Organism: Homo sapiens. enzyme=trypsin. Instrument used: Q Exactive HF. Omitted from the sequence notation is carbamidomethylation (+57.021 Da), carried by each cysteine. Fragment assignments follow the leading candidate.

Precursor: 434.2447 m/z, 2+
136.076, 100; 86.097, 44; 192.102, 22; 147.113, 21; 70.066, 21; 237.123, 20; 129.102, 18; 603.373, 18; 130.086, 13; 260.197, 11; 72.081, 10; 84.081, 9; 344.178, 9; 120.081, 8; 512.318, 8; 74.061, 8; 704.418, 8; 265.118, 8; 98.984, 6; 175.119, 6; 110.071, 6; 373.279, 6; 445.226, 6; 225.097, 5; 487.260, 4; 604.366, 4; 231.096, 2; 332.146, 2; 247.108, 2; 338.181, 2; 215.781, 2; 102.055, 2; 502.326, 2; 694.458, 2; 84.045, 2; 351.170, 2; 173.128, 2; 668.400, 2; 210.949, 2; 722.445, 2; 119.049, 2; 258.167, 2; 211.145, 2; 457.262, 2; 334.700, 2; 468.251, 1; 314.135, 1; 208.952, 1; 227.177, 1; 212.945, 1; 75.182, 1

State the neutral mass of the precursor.
The value is 866.475 Da, the product of (m/z − 1.00728) and 2.

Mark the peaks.
147.113 y1 +K; 260.197 y2 +I; 373.279 y3 +I; 502.326 y4 +E; 603.373 y5 +T; 704.418 y6 +T; 265.118 b2 +YT; 129.102 y1-H2O; 130.086 y1-NH3; 247.108 b2-H2O; 237.123 a2; 227.177 int. II; 231.096 int. TE; 314.135 int. TTE-H2O; 332.146 int. TTE; 445.226 int. TTEI; 457.262 int. TEII; 74.061 immonium T; 84.045 immonium E-H2O; 84.081 immonium K-NH3; 86.097 immonium L/I; 102.055 immonium E; 136.076 immonium Y

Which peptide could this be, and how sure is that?
  YTTEIIK, 99%